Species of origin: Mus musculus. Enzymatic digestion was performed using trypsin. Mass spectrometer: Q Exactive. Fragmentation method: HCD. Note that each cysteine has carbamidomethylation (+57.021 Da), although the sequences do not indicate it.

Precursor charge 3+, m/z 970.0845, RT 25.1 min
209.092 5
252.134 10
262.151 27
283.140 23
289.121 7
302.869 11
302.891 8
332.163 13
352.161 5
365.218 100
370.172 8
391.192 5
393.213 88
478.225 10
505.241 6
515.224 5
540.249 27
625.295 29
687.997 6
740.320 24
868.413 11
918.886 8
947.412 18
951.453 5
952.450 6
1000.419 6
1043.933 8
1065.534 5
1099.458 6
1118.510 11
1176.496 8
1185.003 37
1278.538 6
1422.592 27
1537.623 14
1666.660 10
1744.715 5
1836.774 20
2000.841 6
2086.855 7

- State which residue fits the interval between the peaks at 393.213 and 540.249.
  The interval measures 147.036 and matches methionine (M) with oxidation, residue mass 147.035.

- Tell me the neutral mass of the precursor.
  From (m/z − 1.00728) × 3 we get 2907.232 Da.

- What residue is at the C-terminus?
  The residue is arginine (R).

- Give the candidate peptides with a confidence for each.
  (-17.03)-QPAIM(+15.99)PGQSYGLEDGSCSYKDFSESR [0.99]

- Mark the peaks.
  262.151 -> y2 +SR, 391.192 -> y3 +E, 478.225 -> y4 +S, 625.295 -> y5 +F, 740.320 -> y6 +D, 868.413 -> y7 +K, 1118.510 -> y9 +SY, 1278.538 -> y10 +C, 1422.592 -> y12 +GS, 1537.623 -> y13 +D, 1666.660 -> y14 +E, 1836.774 -> y16 +GL, 918.886 -> y16²⁺, 1000.419 -> y17²⁺ +Y, 2086.855 -> y18 +S, 1043.933 -> y18²⁺, 1185.003 -> y21²⁺ +PGQ, 209.092 -> b2 +(-17.03)-QP, 393.213 -> b4 +AI, 540.249 -> b5 +M(+15.99), 1099.458 -> y19-NH3²⁺, 1176.496 -> y21-NH3²⁺, 252.134 -> a3, 365.218 -> a4, 283.140 -> int(PGQ), 332.163 -> int(AIM(+15.99)), 370.172 -> int(PGQS)

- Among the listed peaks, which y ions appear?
  y2, y3, y4, y5, y6, y7, y9, y10, y12, y13, y14, y16, y17, y18 and y21.

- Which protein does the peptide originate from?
  Heterogeneous nuclear ribonucleoprotein L (Hnrnpl, Q8R081), residues 453 to 478.